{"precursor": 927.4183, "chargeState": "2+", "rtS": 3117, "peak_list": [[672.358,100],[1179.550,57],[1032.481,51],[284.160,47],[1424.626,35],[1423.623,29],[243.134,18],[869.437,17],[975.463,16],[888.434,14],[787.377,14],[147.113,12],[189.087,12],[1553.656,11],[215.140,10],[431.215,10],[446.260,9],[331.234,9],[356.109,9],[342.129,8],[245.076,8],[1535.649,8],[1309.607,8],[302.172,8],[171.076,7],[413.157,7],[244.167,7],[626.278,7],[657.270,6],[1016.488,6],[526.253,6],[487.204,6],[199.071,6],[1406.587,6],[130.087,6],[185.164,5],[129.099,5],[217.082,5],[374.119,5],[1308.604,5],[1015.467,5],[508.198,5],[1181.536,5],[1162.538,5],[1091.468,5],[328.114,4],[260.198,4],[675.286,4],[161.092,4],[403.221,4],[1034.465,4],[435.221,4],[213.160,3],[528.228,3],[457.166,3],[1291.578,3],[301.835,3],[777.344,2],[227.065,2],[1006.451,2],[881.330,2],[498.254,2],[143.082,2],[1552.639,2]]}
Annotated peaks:
147.113,y1
260.198,y2
331.234,y3
446.260,y4
672.358,y6
787.377,y7
888.434,y8
975.463,y9
1032.481,y10
1179.550,y11
1308.604,y12
1423.623,y13
189.087,b2
302.172,b3
431.215,b4
675.286,b6
130.087,y1-NH3
1015.467,y10-NH3
1162.538,y11-NH3
1291.578,y12-NH3
1406.587,y13-NH3
1535.649,y14-NH3
171.076,b2-H2O
284.160,b3-H2O
528.228,b5-H2O
657.270,b6-H2O
161.092,a2
403.221,a4
199.071,int(TD-H2O)
215.140,int(TL)
217.082,int(TD)
227.065,int(EN(deam)-H2O)
243.134,int(LE)
245.076,int(EN(deam))
342.129,int(DPE)
356.109,int(EN(deam)E-H2O)
374.119,int(EN(deam)E)
487.204,int(LEN(deam)E)
526.253,int(PEDAI)
1309.607,y12 M+1
1424.626,y13 M+1
Match: STLEN(deam)EFGSTDPEDAIK
Confidence in the match: 0.98
Modified residues: deamidation on N5
Monoisotopic mass: 1852.8214 Da
Share of listed intensity explained: 83%
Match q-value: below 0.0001
From protein: Ribosome maturation protein SDO1/SBDS N-terminal domain-containing protein (SMACR_04847, A5AC82)
Protein's organism: Sordaria macrospora
Measured neutral mass: 1852.822 Da

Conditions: Species: Sordaria macrospora. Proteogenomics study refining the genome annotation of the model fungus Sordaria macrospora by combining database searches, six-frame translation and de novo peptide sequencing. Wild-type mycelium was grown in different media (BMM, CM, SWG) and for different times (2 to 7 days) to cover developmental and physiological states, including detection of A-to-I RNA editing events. Conditions of this sample: strain: R19027 (wild type); genotype: wild type; genome: PRJNA391581; material: mycelium; time: 7 days; medium: BMM liquid medium; method: trypsin digestion, pH 8. Protease used: trypsin.